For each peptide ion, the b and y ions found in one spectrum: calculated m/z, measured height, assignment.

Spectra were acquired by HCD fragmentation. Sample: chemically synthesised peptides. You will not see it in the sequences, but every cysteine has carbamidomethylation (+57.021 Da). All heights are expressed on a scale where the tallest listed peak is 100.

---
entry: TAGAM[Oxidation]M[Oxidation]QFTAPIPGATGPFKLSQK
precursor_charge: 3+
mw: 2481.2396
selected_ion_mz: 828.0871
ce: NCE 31
peak_mz: [147.11, 173.09, 230.11, 275.17, 301.15, 362.20, 424.26, 448.19, 452.77, 475.29, 503.29, 538.81, 567.32, 595.22, 603.38, 615.85, 720.91, 723.28, 847.50, 870.35, 880.49, 904.53, 1004.49, 1005.57, 1042.43, 1076.61, 1133.63, 1230.68, 1252.57, 1440.82]
intensity: [10, 9, 7, 2, 4, 9, 2, 3, 5, 7, 4, 5, 6, 3, 5, 100, 3, 7, 9, 7, 3, 22, 2, 15, 15, 5, 11, 69, 5, 7]
ion: ["y1", "b2", "b3", "y2", "b4", "y3", "y7++", "b5", "y8++", "y4", "y9++", "y10++", "y11++", "b6", "y5", "y12++", "y14++", "b7", "y7", "b8", "y17++", "y8", "b20++", "y9", "b10", "y10", "y11", "y12", "b12", "y14"]

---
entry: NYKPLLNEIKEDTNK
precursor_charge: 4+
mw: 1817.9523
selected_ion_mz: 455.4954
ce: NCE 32
peak_mz: [131.08, 136.07, 147.11, 261.16, 278.11, 362.20, 367.69, 406.21, 424.23, 471.92, 477.23, 488.75, 503.26, 514.62, 520.28, 545.77, 602.31, 606.27, 616.35, 658.86, 707.38, 734.37, 847.45, 976.49, 1090.54, 1203.62]
intensity: [4, 94, 81, 19, 10, 31, 20, 4, 38, 20, 16, 20, 10, 12, 5, 100, 43, 54, 38, 16, 69, 51, 25, 6, 6, 9]
ion: ["y2++", "immonium Y", "y1", "y2", "b2", "y3", "y6++", "b3", "y7++", "y12+++", "y4", "y8++", "b4", "y13+++", "b13+++", "y9++", "y10++", "y5", "b5", "y11++", "y12++", "y6", "y7", "y8", "y9", "y10"]

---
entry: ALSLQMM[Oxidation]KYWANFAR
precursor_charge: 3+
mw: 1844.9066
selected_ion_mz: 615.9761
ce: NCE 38
peak_mz: [175.12, 185.13, 246.16, 272.16, 393.22, 507.27, 528.27, 578.30, 601.79, 667.31, 731.34, 764.38, 787.88, 791.38, 831.40, 919.47, 927.45, 1055.54, 1202.58, 1333.62]
intensity: [47, 63, 11, 23, 15, 42, 8, 83, 5, 4, 3, 100, 1, 3, 3, 1, 86, 38, 4, 3]
ion: ["y1", "b2", "y2", "b3", "y3", "y4", "y8++", "y5", "y9++", "y10++", "y11++", "y6", "y12++", "b7", "y13++", "b8", "y7", "y8", "y9", "y10"]

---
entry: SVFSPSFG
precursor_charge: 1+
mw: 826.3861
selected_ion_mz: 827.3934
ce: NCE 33
peak_mz: [187.11, 223.11, 310.14, 334.18, 407.19, 421.21, 494.22, 518.26, 641.29]
intensity: [19, 21, 13, 19, 100, 6, 18, 3, 4]
ion: ["b2", "y2", "y3", "b3", "y4", "b4", "y5", "b5", "y6"]

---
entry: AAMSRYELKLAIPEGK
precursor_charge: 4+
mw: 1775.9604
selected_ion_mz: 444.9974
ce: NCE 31
peak_mz: [143.08, 147.11, 204.13, 215.62, 333.18, 428.27, 430.23, 484.81, 501.96, 525.77, 543.31, 545.64, 569.32, 582.32, 614.35, 617.83, 727.43, 752.43, 809.36, 922.45]
intensity: [20, 26, 44, 17, 7, 8, 100, 6, 7, 6, 19, 40, 29, 14, 29, 9, 25, 3, 4, 5]
ion: ["b2", "y1", "y2", "y4++", "y3", "y8++", "y4", "y9++", "y13+++", "b9++", "y5", "y14+++", "y15+++", "b10++", "y6", "b11++", "y7", "y13++", "b7", "b8"]

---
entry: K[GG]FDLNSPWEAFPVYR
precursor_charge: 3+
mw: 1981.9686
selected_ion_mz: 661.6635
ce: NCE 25
peak_mz: [175.12, 267.66, 338.18, 341.19, 437.25, 534.30, 551.77, 582.80, 616.29, 618.32, 626.31, 651.81, 681.37, 725.34, 732.37, 752.41, 819.40, 881.45, 916.45, 1067.53, 1102.53, 1231.57, 1302.61, 1449.68]
intensity: [4, 16, 4, 8, 3, 100, 6, 29, 16, 4, 8, 21, 44, 5, 11, 51, 35, 30, 7, 15, 10, 4, 11, 3]
ion: ["y1", "y4++", "y2", "y5++", "y3", "y4", "b8++", "y9++", "b9++", "b4", "y10++", "b10++", "y5", "b11++", "b5", "y6", "b6", "y7", "b7", "y8", "b8", "b9", "b10", "b11"]

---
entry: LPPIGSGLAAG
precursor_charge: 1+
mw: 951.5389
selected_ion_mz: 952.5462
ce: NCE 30
peak_mz: [211.14, 308.20, 421.28, 622.36, 735.44, 742.41, 806.48, 839.46, 877.51]
intensity: [27, 51, 11, 36, 35, 21, 36, 100, 21]
ion: ["b2", "b3", "b4", "b7", "b8", "y9", "b9", "y10", "b10"]

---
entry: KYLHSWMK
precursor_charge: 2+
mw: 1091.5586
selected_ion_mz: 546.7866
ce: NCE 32
peak_mz: [147.11, 278.15, 292.17, 344.67, 401.21, 405.25, 408.21, 464.23, 473.73, 482.74, 542.31, 551.26, 629.34, 688.32, 801.41, 815.42, 946.46, 964.47]
intensity: [70, 43, 15, 4, 6, 13, 11, 20, 6, 15, 20, 69, 4, 76, 100, 20, 31, 100]
ion: ["y1", "y2", "b2", "y5++", "y6++", "b3", "b6++", "y3", "b7++", "y7++", "b4", "y4", "b5", "y5", "y6", "b6", "b7", "y7"]

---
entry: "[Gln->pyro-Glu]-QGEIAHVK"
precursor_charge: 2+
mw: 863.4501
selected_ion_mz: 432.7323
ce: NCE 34
peak_mz: [147.11, 169.06, 227.64, 246.18, 284.18, 298.10, 377.22, 383.24, 411.19, 454.28, 482.22, 567.36, 619.28, 696.40, 718.35]
intensity: [24, 22, 2, 36, 9, 20, 3, 38, 10, 100, 3, 25, 12, 3, 2]
ion: ["y1", "b2", "y4++", "y2", "y5++", "b3", "y7++", "y3", "b4", "y4", "b5", "y5", "b6", "y6", "b7"]

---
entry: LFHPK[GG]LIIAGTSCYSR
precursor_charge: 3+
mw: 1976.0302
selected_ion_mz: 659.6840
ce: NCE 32
peak_mz: [175.12, 261.16, 262.15, 336.64, 369.21, 398.22, 425.21, 425.75, 451.20, 482.29, 495.27, 585.24, 672.28, 737.41, 773.32, 790.42, 830.35, 850.49, 858.45, 901.38, 963.58, 1014.47, 1076.66, 1127.55, 1147.70, 1240.64]
intensity: [10, 7, 5, 4, 2, 34, 11, 9, 2, 9, 2, 17, 35, 13, 21, 3, 100, 34, 3, 97, 38, 34, 4, 4, 3, 2]
ion: ["y1", "b2", "y2", "y5++", "b5++", "b3", "y3", "b6++", "y8++", "b7++", "b4", "y4", "y5", "b5", "y6", "y13++", "y7", "b6", "b14++", "y8", "b7", "y9", "b8", "y10", "b9", "y11"]

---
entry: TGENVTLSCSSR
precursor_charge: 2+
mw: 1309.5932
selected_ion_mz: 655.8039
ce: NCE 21
peak_mz: [159.08, 288.12, 349.18, 402.16, 501.23, 509.21, 596.25, 602.28, 709.33, 715.36, 810.38, 909.45, 1023.49]
intensity: [6, 10, 4, 5, 30, 6, 43, 9, 27, 14, 100, 16, 13]
ion: ["b2", "b3", "y3", "b4", "b5", "y4", "y5", "b6", "y6", "b7", "y7", "y8", "y9"]

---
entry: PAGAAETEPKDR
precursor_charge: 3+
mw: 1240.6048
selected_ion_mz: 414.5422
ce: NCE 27
peak_mz: [169.10, 175.12, 226.12, 258.15, 290.15, 297.16, 368.19, 373.20, 418.24, 437.72, 473.24, 497.24, 508.75, 515.29, 534.25, 537.26, 572.78, 598.28, 644.34, 727.33, 745.38, 874.43, 945.46]
intensity: [28, 17, 12, 53, 6, 9, 11, 13, 5, 9, 37, 15, 19, 90, 2, 100, 88, 7, 18, 7, 33, 16, 10]
ion: ["b2", "y1", "b3", "y4++", "y2", "b4", "b5", "y6++", "y3", "y7++", "y8++", "b6", "y9++", "y4", "b11++", "y10++", "y11++", "b7", "y5", "b8", "y6", "y7", "y8"]